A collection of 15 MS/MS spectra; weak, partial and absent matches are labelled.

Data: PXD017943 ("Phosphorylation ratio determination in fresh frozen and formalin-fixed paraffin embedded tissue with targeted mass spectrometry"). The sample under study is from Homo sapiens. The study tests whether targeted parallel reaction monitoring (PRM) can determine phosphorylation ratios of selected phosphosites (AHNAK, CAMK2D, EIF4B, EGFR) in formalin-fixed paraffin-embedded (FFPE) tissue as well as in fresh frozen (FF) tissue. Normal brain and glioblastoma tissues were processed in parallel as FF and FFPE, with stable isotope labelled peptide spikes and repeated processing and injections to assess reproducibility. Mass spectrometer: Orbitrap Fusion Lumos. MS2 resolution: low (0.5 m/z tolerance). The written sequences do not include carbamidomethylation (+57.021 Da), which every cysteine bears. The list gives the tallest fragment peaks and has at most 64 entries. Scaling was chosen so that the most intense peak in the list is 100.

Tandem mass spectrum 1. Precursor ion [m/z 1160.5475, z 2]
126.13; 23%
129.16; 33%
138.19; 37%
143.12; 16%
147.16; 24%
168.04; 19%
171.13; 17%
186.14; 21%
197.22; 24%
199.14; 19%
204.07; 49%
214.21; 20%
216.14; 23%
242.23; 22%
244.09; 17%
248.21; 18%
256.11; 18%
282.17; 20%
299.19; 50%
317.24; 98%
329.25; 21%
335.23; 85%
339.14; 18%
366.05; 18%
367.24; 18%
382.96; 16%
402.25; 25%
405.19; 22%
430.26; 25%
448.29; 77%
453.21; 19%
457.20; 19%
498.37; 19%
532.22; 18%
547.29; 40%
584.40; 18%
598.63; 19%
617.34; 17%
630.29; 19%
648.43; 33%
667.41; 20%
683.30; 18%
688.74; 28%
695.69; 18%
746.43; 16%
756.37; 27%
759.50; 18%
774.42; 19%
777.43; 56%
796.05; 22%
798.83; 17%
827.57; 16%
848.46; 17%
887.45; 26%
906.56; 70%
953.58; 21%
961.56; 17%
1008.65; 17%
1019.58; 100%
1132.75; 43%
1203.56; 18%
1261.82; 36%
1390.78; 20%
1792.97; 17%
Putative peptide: TSQIGES(ph)FEEILEETVISTK (prob. 98%)
Ion assignments: 129.16 y1-H2O, 147.16 y1, 171.13 b2-H2O, 248.21 y2, 299.19 b3-H2O, 317.24 b3, 335.23 y3, 402.25 a4, 430.26 b4, 448.29 y4, 547.29 y5, 648.43 y6, 759.50 y7-H2O, 777.43 y7, 906.56 y8, 953.58 y17-H3PO4^2, 961.56 b9-H3PO4, 1019.58 y9, 1132.75 y10, 1203.56 b11-H3PO4, 1261.82 y11, 1390.78 y12, 1792.97 y16-H3PO4

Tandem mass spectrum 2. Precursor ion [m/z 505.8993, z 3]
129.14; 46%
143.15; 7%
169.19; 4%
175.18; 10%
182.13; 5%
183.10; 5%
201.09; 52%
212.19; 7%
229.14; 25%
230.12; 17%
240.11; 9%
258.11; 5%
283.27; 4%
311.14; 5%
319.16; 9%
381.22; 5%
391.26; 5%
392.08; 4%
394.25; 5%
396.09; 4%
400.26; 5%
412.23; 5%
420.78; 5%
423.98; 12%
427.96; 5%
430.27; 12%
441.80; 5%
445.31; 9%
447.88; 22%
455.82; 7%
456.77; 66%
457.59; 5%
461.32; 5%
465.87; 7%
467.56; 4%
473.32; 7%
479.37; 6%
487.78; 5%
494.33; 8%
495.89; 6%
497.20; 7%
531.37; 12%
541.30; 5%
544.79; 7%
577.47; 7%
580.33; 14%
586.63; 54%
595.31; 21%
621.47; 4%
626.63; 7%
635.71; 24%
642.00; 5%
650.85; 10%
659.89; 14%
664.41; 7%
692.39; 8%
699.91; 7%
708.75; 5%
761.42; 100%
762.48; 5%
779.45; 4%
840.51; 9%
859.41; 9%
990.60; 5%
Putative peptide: VEQATKPS(ph)FESGR (prob. 98%)
Ion assignments: 175.18 y1, 201.09 a2, 229.14 b2, 319.16 y3, 400.26 a4, 412.23 b8-H3PO4^2, 430.27 y7^2 or y4-H2O, 445.31 y8-H3PO4^2, 461.32 b8^2, 494.33 y8^2, 495.89 y9-H3PO4^2, 531.37 y10-H3PO4^2, 544.79 y9^2, 580.33 y10^2, 595.31 y5, 659.89 y12-H3PO4^2, 664.41 y6-H3PO4, 708.75 y12^2, 761.42 y7-H3PO4, 762.48 y7-H3PO4 isotope, 859.41 y7, 990.60 y9-H3PO4

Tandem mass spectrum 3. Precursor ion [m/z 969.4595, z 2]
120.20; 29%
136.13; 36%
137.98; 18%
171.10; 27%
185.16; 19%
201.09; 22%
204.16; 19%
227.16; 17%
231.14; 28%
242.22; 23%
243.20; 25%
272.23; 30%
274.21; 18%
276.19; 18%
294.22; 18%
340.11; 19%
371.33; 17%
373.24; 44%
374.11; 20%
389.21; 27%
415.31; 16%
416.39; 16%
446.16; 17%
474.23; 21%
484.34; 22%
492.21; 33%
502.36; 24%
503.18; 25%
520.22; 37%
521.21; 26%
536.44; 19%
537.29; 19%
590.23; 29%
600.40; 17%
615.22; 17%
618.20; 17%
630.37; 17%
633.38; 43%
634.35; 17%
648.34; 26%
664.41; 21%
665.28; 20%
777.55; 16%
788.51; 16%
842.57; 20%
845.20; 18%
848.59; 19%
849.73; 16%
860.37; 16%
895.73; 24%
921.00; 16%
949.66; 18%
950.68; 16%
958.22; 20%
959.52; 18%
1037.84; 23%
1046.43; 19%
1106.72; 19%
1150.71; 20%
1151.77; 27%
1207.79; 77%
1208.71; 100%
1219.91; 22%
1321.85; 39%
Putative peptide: MSAT(ph)FIGNSTAIQELFK (prob. 55%); else MS(ph)ATFIGNSTAIQELFK (prob. 40%)
Ion assignments (best match): 120.20 imm(F), 201.09 b2-H2O, 272.23 b3-H2O, 276.19 y2-H2O, 294.22 y2, 373.24 b4-H3PO4, 389.21 y3-H2O, 520.22 b5-H3PO4, 536.44 y4, 590.23 a5, 618.20 b5, 633.38 b6-H3PO4, 634.35 b6-H3PO4 isotope, 664.41 y5, 777.55 y6, 788.51 b7, 848.59 y7, 860.37 y15^2, 949.66 y8, 1150.71 y10, 1207.79 y11

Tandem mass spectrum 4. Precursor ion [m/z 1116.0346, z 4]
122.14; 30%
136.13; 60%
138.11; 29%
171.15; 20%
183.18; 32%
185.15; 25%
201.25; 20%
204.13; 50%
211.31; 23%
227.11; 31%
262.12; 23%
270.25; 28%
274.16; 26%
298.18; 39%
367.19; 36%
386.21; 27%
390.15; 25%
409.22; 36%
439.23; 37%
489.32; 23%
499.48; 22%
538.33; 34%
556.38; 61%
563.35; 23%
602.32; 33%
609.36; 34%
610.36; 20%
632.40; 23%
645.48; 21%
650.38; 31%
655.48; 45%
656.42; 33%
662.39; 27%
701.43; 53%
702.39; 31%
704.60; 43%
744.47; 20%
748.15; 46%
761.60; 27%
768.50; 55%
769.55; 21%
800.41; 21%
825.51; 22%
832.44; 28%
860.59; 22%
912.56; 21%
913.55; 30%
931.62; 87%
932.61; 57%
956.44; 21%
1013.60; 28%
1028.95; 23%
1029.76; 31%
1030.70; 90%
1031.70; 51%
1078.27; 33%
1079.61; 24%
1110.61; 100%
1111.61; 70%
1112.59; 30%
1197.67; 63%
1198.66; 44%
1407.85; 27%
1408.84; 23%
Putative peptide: unassigned

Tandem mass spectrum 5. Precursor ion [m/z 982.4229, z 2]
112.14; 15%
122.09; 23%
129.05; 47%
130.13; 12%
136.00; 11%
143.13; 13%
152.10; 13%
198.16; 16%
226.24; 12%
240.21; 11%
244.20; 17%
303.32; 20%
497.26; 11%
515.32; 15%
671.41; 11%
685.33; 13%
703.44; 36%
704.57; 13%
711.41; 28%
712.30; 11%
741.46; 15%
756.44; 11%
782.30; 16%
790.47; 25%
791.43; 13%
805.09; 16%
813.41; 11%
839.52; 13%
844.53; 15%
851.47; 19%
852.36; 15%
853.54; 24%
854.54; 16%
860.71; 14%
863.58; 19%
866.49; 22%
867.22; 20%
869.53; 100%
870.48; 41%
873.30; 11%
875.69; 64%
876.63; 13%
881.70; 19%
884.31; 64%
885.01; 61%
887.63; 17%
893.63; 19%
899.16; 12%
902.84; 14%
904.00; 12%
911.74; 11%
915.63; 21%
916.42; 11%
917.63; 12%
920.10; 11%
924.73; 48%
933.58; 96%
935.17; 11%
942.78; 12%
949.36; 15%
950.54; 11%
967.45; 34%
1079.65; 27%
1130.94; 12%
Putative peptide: TSS(ph)KESSPIPS(ph)PTSDRK (prob. 25%); else T(ph)SSKESSPIPS(ph)PTSDRK (prob. 20%); else TSSKESS(ph)PIPS(ph)PTSDRK (prob. 20%); else TSSKES(ph)SPIPS(ph)PTSDRK (prob. 15%); else none of these (prob. 20%)
Ion assignments (best match): 303.32 y2, 515.32 b5-H3PO4, 703.44 y6, 704.57 y6 isotope, 805.09 y14^2, 869.53 y8-H3PO4, 884.31 b8, 933.58 parent-H3PO4^2, 967.45 y8, 1079.65 y10-H3PO4

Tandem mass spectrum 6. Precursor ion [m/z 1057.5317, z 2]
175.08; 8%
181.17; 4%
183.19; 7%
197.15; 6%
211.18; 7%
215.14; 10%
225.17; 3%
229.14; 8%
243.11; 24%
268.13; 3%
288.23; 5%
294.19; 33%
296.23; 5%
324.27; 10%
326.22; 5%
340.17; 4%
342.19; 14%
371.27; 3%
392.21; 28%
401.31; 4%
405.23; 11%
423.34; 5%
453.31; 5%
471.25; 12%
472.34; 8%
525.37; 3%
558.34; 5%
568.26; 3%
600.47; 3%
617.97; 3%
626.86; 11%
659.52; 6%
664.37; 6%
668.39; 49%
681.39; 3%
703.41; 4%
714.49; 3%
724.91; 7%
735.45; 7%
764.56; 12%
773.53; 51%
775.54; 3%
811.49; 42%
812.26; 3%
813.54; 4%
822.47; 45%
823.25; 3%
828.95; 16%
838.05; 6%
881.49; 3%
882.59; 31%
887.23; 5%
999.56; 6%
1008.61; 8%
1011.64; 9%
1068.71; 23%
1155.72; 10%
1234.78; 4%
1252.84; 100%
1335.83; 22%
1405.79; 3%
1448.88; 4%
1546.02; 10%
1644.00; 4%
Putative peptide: ELVEPLT(ph)PSGEAPNQALLR (prob. 99%)
Ion assignments: 175.08 y1, 215.14 a2, 225.17 b2-H2O, 243.11 b2, 288.23 y2, 324.27 b3-H2O, 342.19 b3, 401.31 y3, 453.31 b4-H2O, 471.25 b4, 472.34 y4, 568.26 b5, 600.47 y5, 626.86 y12^2, 664.37 b6-NH3, 668.39 y13-H3PO4^2, 681.39 b6, 714.49 y6, 724.91 y14-H3PO4^2, 764.56 b7-H3PO4, 773.53 y15-H3PO4^2, 811.49 y7, 822.47 y15^2, 838.05 y16-H3PO4^2, 882.59 y8, 1008.61 parent-H3PO4^2, 1011.64 y9, 1068.71 y10, 1155.72 y11, 1234.78 y12-H2O, 1252.84 y12, 1335.83 y13-H3PO4, 1448.88 y14-H3PO4, 1546.02 y15-H3PO4

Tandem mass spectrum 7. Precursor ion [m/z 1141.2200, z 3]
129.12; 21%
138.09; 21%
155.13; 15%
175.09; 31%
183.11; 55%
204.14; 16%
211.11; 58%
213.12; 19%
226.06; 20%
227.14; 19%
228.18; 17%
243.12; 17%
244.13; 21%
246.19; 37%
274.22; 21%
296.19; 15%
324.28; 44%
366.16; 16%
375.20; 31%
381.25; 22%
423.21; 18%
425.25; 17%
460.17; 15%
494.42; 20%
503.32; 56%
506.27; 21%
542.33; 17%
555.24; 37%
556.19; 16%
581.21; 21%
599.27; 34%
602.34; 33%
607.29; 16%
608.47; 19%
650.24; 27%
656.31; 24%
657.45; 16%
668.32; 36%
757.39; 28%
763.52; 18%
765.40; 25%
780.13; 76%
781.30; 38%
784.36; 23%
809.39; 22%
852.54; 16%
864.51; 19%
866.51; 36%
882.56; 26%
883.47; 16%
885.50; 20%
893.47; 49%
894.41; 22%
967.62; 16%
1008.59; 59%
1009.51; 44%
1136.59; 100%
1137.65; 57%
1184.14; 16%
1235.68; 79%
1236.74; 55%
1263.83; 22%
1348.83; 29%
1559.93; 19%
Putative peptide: S(ph)SSSELLLTGPGAEEDPLPLIVQDQYVQEAR (prob. 55%); else SSSS(ph)ELLLTGPGAEEDPLPLIVQDQYVQEAR (prob. 15%); else SSS(ph)SELLLTGPGAEEDPLPLIVQDQYVQEAR (prob. 15%); else SS(ph)SSELLLTGPGAEEDPLPLIVQDQYVQEAR (prob. 10%)
Ion assignments (best match): 175.09 y1, 244.13 b3-H3PO4, 246.19 y2, 375.20 y3, 460.17 b5-H3PO4, 503.32 y4, 602.34 y5, 765.40 y6, 780.13 y13^2, 784.36 b7, 893.47 y7, 894.41 y7 isotope, 1008.59 y8, 1009.51 y8 isotope, 1136.59 y9, 1137.65 y9 isotope, 1184.14 y21^2, 1235.68 y10, 1236.74 y10 isotope, 1348.83 y11

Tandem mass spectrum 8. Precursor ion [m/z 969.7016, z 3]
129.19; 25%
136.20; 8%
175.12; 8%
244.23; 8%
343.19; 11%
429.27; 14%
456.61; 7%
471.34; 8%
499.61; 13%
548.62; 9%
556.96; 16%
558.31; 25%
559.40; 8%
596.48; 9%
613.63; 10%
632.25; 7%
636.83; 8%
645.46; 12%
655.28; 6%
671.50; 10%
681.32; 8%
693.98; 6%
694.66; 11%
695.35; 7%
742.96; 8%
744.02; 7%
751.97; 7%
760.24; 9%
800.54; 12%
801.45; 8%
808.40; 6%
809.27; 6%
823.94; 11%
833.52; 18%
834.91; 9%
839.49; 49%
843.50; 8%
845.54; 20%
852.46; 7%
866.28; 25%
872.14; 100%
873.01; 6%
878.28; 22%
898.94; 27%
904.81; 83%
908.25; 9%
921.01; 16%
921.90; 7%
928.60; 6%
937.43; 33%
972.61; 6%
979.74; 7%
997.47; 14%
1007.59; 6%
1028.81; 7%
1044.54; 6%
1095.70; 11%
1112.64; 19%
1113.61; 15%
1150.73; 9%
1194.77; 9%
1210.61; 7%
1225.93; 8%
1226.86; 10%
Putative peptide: KANDES(ph)NEHS(ph)DVIDS(ph)QELSKVS(ph)R (prob. 90%)
Ion assignments: 175.12 y1, 244.23 y2-H3PO4, 343.19 y3-H3PO4, 429.27 b4, 471.34 y4-H3PO4, 548.62 y9-H3PO4^2, 558.31 b5, 559.40 b5 isotope, 636.83 b10^2, 645.46 b11-H3PO4^2, 671.50 y6-H3PO4, 694.66 b11^2, 800.54 y7-H3PO4 or b13^2, 839.49 b7, 928.60 y8-H3PO4, 937.43 parent-H3PO4^3, 1007.59 b9-H3PO4, 1095.70 y9-H3PO4, 1210.61 y10-H3PO4

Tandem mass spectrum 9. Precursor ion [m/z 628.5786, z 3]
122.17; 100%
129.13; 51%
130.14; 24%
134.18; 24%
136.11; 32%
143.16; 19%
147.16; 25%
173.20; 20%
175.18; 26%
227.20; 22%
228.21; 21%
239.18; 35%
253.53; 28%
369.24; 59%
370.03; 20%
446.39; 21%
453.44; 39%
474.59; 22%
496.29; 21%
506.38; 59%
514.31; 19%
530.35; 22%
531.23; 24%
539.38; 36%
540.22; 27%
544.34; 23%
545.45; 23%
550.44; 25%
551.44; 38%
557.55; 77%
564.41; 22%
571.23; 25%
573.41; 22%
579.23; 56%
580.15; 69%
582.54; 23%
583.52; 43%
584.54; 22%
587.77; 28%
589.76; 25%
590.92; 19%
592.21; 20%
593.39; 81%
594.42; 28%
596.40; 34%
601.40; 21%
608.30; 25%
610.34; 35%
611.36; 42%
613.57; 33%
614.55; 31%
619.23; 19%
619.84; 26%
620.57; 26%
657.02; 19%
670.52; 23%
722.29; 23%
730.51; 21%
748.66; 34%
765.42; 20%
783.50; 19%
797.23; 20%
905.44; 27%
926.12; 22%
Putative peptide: THSTSSS(ph)LGS(ph)GESPFSR (prob. 45%); else THSTSS(ph)SLGS(ph)GESPFSR (prob. 25%); else THS(ph)TSSSLGS(ph)GESPFSR (prob. 10%); else THSTS(ph)SSLGS(ph)GESPFSR (prob. 10%); else none of these (prob. 10%)
Ion assignments (best match): 175.18 y1, 239.18 b2, 453.44 y9-H3PO4^2, 496.29 b5-H2O, 506.38 y4, 514.31 b5, 544.34 b10-H2O^2, 593.39 y5, 594.42 y5 isotope, 596.40 parent-H3PO4^3, 601.40 b6, 722.29 y6, 783.50 b8-H3PO4, 905.44 y9-H3PO4

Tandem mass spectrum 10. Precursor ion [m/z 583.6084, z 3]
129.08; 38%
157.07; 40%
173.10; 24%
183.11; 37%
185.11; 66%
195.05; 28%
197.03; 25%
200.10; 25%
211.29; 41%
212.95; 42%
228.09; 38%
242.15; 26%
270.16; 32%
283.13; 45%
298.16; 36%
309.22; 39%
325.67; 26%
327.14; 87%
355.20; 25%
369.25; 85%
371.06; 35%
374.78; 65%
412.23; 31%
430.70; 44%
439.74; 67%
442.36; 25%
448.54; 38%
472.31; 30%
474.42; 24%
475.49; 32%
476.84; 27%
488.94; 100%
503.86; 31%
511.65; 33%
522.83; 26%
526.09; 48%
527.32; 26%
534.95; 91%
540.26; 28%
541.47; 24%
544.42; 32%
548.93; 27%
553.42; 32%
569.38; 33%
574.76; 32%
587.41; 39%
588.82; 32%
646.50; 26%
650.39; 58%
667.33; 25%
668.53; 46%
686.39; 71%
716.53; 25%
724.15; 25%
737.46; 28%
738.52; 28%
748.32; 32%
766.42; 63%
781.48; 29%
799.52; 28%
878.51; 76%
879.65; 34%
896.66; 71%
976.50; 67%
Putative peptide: ETNLDS(ph)LPLVDTHSK (prob. 80%); else ETNLDSLPLVDT(ph)HSK (prob. 10%); else ETNLDSLPLVDTHS(ph)K (prob. 5%)
Ion assignments (best match): 472.31 y4, 587.41 y5, 588.82 y10^2, 646.50 y11^2, 686.39 y6, 781.48 y7-H2O, 799.52 y7, 896.66 y8

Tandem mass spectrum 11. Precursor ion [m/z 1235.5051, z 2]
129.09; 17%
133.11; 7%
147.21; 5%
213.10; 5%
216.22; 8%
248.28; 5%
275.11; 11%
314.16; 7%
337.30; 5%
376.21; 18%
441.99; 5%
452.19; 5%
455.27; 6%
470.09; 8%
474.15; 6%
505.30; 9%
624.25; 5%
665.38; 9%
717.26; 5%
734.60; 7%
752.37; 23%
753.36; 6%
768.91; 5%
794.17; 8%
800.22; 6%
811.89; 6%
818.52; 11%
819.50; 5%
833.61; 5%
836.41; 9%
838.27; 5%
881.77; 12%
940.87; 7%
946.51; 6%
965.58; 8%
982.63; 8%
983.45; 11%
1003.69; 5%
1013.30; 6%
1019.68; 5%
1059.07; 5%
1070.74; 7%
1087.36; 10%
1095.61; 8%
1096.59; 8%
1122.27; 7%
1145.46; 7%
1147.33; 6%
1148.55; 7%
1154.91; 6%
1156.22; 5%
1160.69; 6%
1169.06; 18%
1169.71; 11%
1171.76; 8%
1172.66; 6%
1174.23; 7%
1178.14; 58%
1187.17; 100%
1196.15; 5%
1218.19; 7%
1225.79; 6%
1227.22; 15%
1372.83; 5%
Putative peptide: ETTCSKES(ph)NEELTESCETKK (prob. 95%)
Ion assignments: 129.09 y1-H2O, 147.21 y1, 213.10 b2-H2O, 275.11 y2, 314.16 b3-H2O, 376.21 y3, 474.15 b4-H2O, 505.30 y4, 665.38 y5, 752.37 y6, 753.36 y6 isotope, 768.91 y13-H3PO4^2, 833.61 y14-H3PO4^2, 836.41 b7, 946.51 y15^2, 982.63 y8, 983.45 b16^2, 1095.61 y9, 1148.55 b10-H3PO4

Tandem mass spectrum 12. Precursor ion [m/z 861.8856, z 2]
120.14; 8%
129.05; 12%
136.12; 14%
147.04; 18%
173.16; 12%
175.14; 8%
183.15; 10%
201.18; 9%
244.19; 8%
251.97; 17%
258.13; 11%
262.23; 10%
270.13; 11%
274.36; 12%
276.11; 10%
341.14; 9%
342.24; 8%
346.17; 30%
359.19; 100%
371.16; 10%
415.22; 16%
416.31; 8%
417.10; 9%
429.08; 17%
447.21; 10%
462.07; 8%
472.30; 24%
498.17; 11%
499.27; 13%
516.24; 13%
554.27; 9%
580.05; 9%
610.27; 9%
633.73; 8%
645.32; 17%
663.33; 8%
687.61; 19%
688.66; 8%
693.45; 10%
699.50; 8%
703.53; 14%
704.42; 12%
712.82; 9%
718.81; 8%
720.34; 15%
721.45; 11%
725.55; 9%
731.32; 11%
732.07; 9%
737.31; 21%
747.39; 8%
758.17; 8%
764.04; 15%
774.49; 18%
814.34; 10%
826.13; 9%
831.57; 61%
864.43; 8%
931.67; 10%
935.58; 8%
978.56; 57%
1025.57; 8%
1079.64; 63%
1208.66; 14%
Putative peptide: ISS(ph)FETFGSSQLPDK (prob. 90%); else IS(ph)SFETFGSSQLPDK (prob. 5%)
Ion assignments (best match): 120.14 imm(F), 147.04 y1, 173.16 a2, 183.15 b2-H2O, 201.18 b2, 244.19 y2-H2O, 262.23 y2, 270.13 b3-H3PO4, 359.19 y3, 472.30 y4, 774.49 y7, 831.57 y8, 864.43 a7, 978.56 y9, 1025.57 b10-H3PO4, 1079.64 y10, 1208.66 y11

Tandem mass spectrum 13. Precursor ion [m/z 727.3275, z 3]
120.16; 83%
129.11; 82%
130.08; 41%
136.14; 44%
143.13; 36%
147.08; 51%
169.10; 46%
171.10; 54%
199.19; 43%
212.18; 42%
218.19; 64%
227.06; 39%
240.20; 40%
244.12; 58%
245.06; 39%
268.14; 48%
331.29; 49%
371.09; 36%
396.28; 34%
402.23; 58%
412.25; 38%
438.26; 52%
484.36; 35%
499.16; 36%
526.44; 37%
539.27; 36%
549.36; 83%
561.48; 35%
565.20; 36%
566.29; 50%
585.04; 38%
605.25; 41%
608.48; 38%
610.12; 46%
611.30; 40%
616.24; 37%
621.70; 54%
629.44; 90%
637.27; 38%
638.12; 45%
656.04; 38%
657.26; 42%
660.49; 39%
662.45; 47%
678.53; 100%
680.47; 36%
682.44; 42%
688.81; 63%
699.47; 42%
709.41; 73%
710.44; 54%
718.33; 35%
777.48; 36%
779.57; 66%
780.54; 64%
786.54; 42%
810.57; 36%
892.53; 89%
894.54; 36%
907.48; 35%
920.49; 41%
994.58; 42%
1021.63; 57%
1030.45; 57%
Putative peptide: KTS(ph)LFEEDEEDDLFAIAK (prob. 70%); else KT(ph)SLFEEDEEDDLFAIAK (prob. 30%)
Ion assignments (best match): 120.16 imm(F), 129.11 y1-H2O, 147.08 y1, 199.19 b3^2, 218.19 y2, 331.29 y3, 402.23 y4, 412.25 b4-H3PO4, 549.36 y5, 657.26 b5, 662.45 y6, 777.48 y7, 892.53 y8, 1021.63 y9, 1030.45 b8

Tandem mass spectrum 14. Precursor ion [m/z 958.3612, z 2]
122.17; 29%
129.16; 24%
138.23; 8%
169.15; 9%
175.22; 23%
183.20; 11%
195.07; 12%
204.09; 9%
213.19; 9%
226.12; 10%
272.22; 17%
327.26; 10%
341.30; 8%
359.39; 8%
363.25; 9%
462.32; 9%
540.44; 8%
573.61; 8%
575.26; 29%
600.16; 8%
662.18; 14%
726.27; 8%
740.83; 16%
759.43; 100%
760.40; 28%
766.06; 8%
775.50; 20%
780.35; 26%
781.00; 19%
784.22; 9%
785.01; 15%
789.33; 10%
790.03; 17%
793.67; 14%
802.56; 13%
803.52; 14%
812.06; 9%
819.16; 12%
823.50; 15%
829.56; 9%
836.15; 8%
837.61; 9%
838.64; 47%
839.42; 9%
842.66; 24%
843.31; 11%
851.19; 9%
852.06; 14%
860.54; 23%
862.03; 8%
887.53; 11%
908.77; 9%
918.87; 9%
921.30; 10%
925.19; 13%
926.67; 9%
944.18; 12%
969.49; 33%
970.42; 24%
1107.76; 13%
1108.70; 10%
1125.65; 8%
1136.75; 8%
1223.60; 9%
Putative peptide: T(ph)S(ph)SKESS(ph)PIPSPTSDR (prob. 35%); else T(ph)SS(ph)KESS(ph)PIPSPTSDR (prob. 35%); else TS(ph)S(ph)KESS(ph)PIPSPTSDR (prob. 20%)
Ion assignments (best match): 175.22 y1, 272.22 y2-H2O, 575.26 y5, 662.18 y6, 740.83 y13^2, 759.43 y7, 760.40 y7 isotope, 780.35 b6, 969.49 y9, 970.42 y9 isotope, 1125.65 y11-H3PO4, 1136.75 y10, 1223.60 y11

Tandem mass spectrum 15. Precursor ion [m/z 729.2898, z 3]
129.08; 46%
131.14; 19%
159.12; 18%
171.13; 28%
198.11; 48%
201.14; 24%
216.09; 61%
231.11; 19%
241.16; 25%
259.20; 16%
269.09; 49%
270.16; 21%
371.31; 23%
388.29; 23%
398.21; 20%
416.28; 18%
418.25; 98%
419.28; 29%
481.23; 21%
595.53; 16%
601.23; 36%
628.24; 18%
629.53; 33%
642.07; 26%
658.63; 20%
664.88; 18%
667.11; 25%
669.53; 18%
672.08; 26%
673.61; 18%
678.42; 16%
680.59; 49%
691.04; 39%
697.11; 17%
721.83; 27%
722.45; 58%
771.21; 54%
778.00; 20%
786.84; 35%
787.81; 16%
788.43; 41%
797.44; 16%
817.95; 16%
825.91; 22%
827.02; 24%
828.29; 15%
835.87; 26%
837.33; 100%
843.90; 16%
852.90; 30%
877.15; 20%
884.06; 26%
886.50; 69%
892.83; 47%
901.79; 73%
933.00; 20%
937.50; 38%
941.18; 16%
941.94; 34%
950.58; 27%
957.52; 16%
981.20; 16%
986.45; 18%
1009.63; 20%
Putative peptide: unassigned